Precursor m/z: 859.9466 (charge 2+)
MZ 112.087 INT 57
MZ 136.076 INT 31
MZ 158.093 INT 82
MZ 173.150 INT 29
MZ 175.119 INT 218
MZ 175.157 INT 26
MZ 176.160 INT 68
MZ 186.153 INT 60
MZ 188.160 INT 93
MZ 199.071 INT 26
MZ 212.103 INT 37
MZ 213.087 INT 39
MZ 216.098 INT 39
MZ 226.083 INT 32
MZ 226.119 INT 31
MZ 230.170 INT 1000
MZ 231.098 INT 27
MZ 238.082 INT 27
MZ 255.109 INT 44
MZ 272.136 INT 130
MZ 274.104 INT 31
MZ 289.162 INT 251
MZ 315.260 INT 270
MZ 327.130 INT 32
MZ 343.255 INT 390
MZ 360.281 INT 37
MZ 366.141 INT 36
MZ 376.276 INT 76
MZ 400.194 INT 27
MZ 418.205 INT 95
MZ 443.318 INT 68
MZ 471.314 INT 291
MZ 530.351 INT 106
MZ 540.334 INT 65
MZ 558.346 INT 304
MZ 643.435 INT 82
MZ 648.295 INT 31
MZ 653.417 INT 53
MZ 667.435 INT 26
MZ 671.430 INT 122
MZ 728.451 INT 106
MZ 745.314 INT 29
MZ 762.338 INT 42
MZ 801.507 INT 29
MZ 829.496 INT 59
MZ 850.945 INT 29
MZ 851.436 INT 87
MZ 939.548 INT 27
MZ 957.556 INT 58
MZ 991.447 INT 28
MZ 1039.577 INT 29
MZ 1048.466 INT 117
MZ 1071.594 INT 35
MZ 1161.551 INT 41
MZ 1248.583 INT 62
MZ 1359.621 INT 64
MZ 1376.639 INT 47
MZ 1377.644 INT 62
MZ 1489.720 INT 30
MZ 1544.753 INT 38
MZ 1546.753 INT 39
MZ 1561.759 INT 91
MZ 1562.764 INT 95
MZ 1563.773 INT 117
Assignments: none made
Shortlist: no peptide assigned
Observed mass: 1717.879 Da

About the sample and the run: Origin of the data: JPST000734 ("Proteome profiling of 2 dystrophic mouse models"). The sample analysed here came from Mus musculus. Enzyme used for proteolysis: trypsin. Note that the data were acquired on Q Exactive with HCD fragmentation.